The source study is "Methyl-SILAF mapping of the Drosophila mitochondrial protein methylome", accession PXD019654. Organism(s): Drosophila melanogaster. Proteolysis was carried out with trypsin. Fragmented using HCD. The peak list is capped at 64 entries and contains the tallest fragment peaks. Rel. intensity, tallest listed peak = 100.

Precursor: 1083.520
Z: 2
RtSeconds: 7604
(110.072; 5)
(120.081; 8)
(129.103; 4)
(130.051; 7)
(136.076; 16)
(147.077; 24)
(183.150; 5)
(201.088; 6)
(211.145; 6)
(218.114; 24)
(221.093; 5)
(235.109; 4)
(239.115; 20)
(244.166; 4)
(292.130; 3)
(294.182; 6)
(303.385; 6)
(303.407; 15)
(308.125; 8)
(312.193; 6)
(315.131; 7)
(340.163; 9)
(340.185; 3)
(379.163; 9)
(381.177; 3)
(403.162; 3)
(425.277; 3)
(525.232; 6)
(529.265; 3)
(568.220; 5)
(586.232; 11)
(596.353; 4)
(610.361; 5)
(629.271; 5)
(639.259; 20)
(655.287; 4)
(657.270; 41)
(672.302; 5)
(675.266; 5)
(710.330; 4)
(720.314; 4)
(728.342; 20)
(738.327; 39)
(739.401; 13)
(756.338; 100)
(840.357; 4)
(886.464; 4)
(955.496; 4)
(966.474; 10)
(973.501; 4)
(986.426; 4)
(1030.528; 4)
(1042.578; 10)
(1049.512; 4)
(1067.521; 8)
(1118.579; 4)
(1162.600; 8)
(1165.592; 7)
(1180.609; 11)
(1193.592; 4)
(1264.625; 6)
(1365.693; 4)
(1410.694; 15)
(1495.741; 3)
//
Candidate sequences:
  THTMDAVPLTLGQEFSGYAQ, probability 0.99
Modified residues: none | Molecular formula: C95H144N24O32S | Explained intensity: 80% | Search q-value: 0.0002 | Observed mass: 2165.025 Da | Cleavage: one end was not made by the enzyme | Order not shown by the fragments: T1-H2, M4-D5, P8-L9, G12-Q13, S16-G17
Assignments:
mz,ion
110.07,imm. H
120.08,imm. F
130.05,y1-NH3
136.08,imm. Y
147.08,y1
183.15,int(PL-CO)
201.09,y2-NH3
211.15,int(PL)
218.11,y2
221.09,int(GY)
235.11,int(FS)
239.12,b2
292.13,int(FSG)
294.18,int(PLT-H2O)
308.13,int(SGY)
312.19,int(PLT)
315.13,int(GQE)
340.16,b3
379.16,int(SGYA)
381.18,y3
425.28,int(PLTL)
525.23,y5
568.22,b5-H2O
586.23,b5
610.36,int(PLTLGQ)
629.27,a6
639.26,b6-H2O
657.27,b6
672.30,y6
728.34,a7
738.33,b7-H2O
756.34,b7
966.47,b9
986.43,y9
1049.51,b10-H2O
1067.52,b10
1162.60,b11-H2O
1180.61,b11
1365.69,b13
1410.69,y13